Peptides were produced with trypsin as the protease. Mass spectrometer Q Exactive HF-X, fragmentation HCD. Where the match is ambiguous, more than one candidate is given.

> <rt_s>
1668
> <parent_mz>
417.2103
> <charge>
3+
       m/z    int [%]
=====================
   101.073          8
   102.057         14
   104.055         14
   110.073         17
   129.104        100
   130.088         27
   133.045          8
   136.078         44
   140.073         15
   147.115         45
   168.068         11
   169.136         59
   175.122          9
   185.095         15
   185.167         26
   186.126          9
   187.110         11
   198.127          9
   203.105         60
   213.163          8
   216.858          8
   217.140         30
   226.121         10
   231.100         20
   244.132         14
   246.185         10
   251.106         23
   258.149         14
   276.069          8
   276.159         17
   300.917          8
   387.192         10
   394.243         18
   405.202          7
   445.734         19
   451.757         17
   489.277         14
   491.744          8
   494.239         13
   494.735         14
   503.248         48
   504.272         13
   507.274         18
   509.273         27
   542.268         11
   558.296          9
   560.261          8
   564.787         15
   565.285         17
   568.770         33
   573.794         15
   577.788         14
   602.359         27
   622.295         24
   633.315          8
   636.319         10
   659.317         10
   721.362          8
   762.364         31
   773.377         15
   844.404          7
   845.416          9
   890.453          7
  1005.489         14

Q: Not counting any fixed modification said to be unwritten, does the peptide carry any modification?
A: Yes. Reportable: deamidation on N3.

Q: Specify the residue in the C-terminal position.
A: K, lysine.

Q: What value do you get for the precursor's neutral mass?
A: The neutral mass is 1248.609 Da, from (m/z − 1.00728) × 3.

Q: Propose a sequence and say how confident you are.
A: {"LMN[Deamidated]KEEVEEK": "very strong, 99%"}

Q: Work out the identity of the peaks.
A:
imm E 102.057
imm M 104.055
y1-18 129.104
y1-17 130.088
y1 147.115
y3^2 203.105
a2 217.140
y2-18 258.149
y2 276.159
y3-18 387.192
y3 405.202
y7^2 445.734
y8-18^2 494.239
y8-17^2 494.735
y8^2 503.248
y4 504.272
y9-17^2 560.261
y9^2 568.770
y5 633.315
y6 762.364
b7 845.416
y7 890.453
y8 1005.489

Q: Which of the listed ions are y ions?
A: y1, y2, y3, y4, y5, y6, y7, y8 and y9.

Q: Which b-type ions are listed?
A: b7.

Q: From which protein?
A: Catabolite control protein A (ccpA, A0A4R9CF12, Carnobacterium divergens), residues 309 to 318.